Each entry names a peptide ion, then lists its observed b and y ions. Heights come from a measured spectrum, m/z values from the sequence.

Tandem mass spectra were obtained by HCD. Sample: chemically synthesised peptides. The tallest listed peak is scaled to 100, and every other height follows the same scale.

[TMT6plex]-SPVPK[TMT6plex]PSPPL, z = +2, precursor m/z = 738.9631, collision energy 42
> 229.155	62 "y2"
> 317.202	66 "b1"
> 326.207	100 "y3"
> 413.239	3 "y4"
> 414.255	6 "b2"
> 484.321	51 "b5²⁺"
> 510.292	8 "y5"
> 513.323	58 "b3"
> 532.847	3 "b6²⁺"
> 576.363	28 "b7²⁺"
> 610.376	3 "b4"
> 624.889	2 "b8²⁺"
> 867.550	4 "y6"
> 964.603	21 "y7"
> 967.634	6 "b5"
> 1064.687	1 "b6"
> 1151.719	2 "b7"
> 1160.724	3 "y9"

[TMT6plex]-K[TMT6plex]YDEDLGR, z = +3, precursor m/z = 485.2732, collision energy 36
> 175.119	16 "y1"
> 232.140	3 "y2"
> 294.218	5 "b1²⁺"
> 345.224	56 "y3"
> 375.749	3 "b2²⁺"
> 433.263	32 "b3²⁺"
> 460.251	5 "y4"
> 497.784	10 "b4²⁺"
> 555.298	100 "b5²⁺"
> 589.294	17 "y5"
> 611.840	8 "b6²⁺"
> 640.350	16 "b7²⁺"
> 704.321	4 "y6"
> 867.384	7 "y7"

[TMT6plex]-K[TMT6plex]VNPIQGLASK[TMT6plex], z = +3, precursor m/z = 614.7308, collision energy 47
> 294.218	18 "b1²⁺"
> 343.752	16 "b2²⁺"
> 376.276	14 "y1"
> 400.773	100 "b3²⁺"
> 449.300	21 "b4²⁺"
> 463.308	18 "y2"
> 505.842	6 "b5²⁺"
> 534.345	15 "y3"
> 569.871	3 "b6²⁺"
> 587.428	11 "b1"
> 598.382	3 "b7²⁺"
> 647.429	3 "y4"
> 686.497	3 "b2"
> 704.450	9 "y5"
> 800.539	11 "b3"
> 832.509	4 "y6"
> 897.592	1 "b4"
> 1042.646	1 "y8"